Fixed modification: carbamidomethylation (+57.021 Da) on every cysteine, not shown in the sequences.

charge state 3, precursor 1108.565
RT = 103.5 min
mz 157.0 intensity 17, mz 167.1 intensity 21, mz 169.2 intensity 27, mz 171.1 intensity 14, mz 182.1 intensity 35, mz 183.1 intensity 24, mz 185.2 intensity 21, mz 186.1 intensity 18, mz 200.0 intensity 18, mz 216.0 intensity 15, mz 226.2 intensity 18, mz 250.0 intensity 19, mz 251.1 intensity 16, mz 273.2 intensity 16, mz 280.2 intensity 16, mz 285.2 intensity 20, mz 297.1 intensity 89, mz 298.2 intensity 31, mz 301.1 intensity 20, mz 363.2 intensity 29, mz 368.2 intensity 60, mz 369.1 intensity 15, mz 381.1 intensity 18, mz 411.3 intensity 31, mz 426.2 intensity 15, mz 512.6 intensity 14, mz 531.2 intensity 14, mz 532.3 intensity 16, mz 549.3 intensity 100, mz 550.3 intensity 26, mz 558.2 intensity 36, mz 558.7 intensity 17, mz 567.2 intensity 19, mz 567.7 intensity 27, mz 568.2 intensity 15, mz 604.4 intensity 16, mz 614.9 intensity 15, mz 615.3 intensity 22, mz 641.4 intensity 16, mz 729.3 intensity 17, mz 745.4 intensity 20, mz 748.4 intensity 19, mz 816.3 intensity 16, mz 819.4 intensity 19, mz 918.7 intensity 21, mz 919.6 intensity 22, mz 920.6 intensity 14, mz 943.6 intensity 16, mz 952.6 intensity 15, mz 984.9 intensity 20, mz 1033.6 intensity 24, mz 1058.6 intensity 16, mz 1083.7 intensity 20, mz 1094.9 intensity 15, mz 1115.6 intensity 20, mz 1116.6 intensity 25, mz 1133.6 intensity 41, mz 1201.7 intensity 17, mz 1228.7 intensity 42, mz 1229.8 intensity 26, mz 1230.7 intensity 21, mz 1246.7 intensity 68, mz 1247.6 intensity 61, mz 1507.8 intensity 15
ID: HYISCSAVNTLPSIIFTINGINYPVPAQAY (prob. 90%)
Modified residues: only the fixed ones; Molecular formula: C153H231N37O44S; Monoisotopic mass: 3322.6696 Da; Matched intensity: 39%; Bonds covered: 9 of 29; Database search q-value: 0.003; Observed mass: 3322.673 Da; Specificity: one end was not made by the enzyme; Order not fixed by the main ion series: H1-Y2, I3-S6, V8-T10, P12-Y23, P24-V25, P26-A27, Q28-A29
Ions assigned: 182.1 [y1], 273.2 [a2], 301.1 [b2], 363.2 [y3-H2O], 381.1 [y3], 532.3 [y5-NH3], 549.3 [y5], 550.3 [y5 isotope], 567.2 [b10++], 745.4 [y7], 748.4 [b6], 819.4 [b7], 1115.6 [b10-H2O], 1116.6 [b10-NH3], 1133.6 [b10], 1228.7 [b11-H2O], 1229.8 [b11-H2O isotope], 1246.7 [b11], 1247.6 [b11 isotope]

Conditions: The proteins were cleaved with trypsin. Note that fragmentation was by HCD. The fragment scans are low resolution (about ±0.5 m/z).